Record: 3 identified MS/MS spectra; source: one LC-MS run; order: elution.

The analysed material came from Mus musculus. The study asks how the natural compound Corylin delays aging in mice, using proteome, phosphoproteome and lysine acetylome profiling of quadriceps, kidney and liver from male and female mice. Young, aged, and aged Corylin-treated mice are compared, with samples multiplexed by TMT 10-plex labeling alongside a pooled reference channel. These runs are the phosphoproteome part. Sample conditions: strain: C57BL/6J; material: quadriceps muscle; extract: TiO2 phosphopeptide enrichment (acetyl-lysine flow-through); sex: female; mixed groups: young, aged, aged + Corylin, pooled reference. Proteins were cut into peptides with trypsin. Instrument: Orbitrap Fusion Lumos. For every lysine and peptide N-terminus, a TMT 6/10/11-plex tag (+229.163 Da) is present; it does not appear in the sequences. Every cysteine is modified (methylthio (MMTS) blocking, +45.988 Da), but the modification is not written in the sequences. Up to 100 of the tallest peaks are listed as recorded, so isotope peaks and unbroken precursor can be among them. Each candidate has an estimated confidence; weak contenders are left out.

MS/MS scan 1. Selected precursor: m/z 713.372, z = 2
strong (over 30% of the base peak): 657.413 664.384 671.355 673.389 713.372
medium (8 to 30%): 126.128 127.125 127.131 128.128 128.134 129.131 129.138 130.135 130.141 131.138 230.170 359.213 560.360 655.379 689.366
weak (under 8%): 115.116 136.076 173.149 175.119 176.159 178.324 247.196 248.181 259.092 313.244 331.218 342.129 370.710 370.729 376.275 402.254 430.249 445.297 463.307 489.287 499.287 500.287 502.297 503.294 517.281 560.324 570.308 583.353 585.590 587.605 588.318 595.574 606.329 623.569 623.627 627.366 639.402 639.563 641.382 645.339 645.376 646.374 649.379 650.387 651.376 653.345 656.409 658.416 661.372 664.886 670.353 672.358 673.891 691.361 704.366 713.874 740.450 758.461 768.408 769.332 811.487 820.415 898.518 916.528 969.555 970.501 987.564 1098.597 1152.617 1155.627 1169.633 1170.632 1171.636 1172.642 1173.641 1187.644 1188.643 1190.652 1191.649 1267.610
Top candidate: EASAT(+79.97)PPSK
Confidence in the match: confident
Not ruled out: none
Peak annotations: 376.275 y1; 463.307 y2; 560.360 y3; 657.413 y4; 359.213 b1; 430.249 b2; 517.281 b3; 588.318 b4; 769.332 b5; 445.297 y2-H2O; 639.402 y4-H2O; 740.450 y5-H3PO4; 820.415 y5-H2O; 370.729 y5-H3PO4 2+; 811.487 y6-H3PO4; 898.518 y7-H3PO4; 969.555 y8-H3PO4; 570.308 b4-H2O; 671.355 b5-H3PO4; 768.408 b6-H3PO4; 331.218 a1; 402.254 a2; 489.287 a3; 560.324 a4; 664.384 precursor-H3PO4 2+; 704.366 precursor-H2O 2+; 713.372 precursor 2+; 230.170 intact tag; 126.128 reporter; 127.125 reporter; 127.131 reporter; 128.128 reporter; 128.134 reporter; 129.131 reporter; 129.138 reporter; 130.135 reporter; 130.141 reporter; 131.138 reporter; 658.416 y4 M+1; 664.886 precursor-H3PO4 2+ M+1; 672.358 b5-H3PO4 M+1; 713.874 precursor 2+ M+1

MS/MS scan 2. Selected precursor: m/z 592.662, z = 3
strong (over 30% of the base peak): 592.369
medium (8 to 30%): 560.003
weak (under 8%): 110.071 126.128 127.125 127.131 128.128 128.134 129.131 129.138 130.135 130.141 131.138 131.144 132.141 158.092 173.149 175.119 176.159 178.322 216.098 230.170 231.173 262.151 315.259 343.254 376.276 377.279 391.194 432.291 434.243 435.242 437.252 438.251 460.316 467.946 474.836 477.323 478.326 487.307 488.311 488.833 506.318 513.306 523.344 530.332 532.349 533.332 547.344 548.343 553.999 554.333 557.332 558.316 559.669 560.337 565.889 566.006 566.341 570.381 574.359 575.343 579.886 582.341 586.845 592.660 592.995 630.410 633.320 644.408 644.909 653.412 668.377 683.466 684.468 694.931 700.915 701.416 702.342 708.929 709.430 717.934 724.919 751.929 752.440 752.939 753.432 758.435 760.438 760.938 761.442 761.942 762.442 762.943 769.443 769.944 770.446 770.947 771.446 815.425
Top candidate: LYKLS(+79.97)LEESR
Confidence in the match: confident
Not ruled out: none
Peak annotations: 175.119 y1; 262.151 y2; 391.194 y3; 633.320 y5; 343.254 b1; 506.318 b2; 432.291 b3 2+; 488.833 b4 2+; 158.092 y1-NH3; 702.342 y6-H3PO4; 815.425 y7-H3PO4; 586.845 y8-H3PO4 2+; 668.377 y9-H3PO4 2+; 488.311 b2-H2O; 523.344 b5-H3PO4 2+; 579.886 b6-H3PO4 2+; 644.408 b7-H3PO4 2+; 708.929 b8-H3PO4 2+; 752.440 b9-H3PO4 2+; 315.259 a1; 478.326 a2; 560.003 precursor-H3PO4 3+; 592.660 precursor 3+; 230.170 intact tag; 126.128 reporter; 127.125 reporter; 127.131 reporter; 128.128 reporter; 128.134 reporter; 129.131 reporter; 129.138 reporter; 130.135 reporter; 130.141 reporter; 131.138 reporter; 131.144 reporter; 132.141 reporter M+1; 231.173 intact tag M+1; 560.337 precursor-H3PO4 3+ M+1; 592.995 precursor 3+ M+1; 644.909 b7-H3PO4 2+ M+1; 709.430 b8-H3PO4 2+ M+1; 752.939 b9-H3PO4 2+ M+1

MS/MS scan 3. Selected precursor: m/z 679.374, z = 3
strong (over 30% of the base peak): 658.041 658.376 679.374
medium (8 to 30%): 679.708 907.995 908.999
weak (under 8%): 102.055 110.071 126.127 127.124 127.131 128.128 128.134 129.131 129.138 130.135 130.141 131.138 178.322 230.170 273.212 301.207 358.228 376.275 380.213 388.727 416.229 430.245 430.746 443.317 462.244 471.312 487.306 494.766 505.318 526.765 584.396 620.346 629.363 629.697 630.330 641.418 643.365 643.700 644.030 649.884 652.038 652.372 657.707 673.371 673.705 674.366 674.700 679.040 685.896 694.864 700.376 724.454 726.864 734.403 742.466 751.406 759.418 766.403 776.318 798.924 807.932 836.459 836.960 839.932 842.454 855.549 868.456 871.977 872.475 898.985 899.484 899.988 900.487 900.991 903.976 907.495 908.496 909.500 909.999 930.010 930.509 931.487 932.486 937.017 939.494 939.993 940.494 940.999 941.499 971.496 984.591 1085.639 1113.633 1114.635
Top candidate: AGLLGTLEEM(+15.99)RDEK
Confidence in the match: probable
Not ruled out: none
Peak annotations: 376.275 y1; 505.318 y2; 620.346 y3; 388.727 y4 2+; 462.244 y5 2+; 526.765 y6 2+; 726.864 y10 2+; 868.456 y13 2+; 301.207 b1; 358.228 b2; 471.312 b3; 584.396 b4; 641.418 b5; 742.466 b6; 855.549 b7; 984.591 b8; 1113.633 b9; 766.403 b12 2+; 487.306 y2-H2O; 759.418 y4-NH3; 380.213 y4-NH3 2+; 430.245 y5-CH4SO 2+; 494.766 y6-CH4SO 2+; 694.864 y10-CH4SO 2+; 836.459 y13-CH4SO 2+; 724.454 b6-H2O; 700.376 b11-NH3 2+; 273.212 a1; 443.317 a3; 1085.639 a9; 658.041 precursor-CH4SO 3+; 673.371 precursor-H2O 3+; 679.374 precursor 3+; 102.055 Imm-E; 230.170 intact tag; 126.127 reporter; 127.124 reporter; 127.131 reporter; 128.128 reporter; 128.134 reporter; 129.131 reporter; 129.138 reporter; 130.135 reporter; 130.141 reporter; 131.138 reporter; 430.746 y5-CH4SO 2+ M+1; 658.376 precursor-CH4SO 3+ M+1; 673.705 precursor-H2O 3+ M+1; 679.708 precursor 3+ M+1; 836.960 y13-CH4SO 2+ M+1; 1114.635 b9 M+1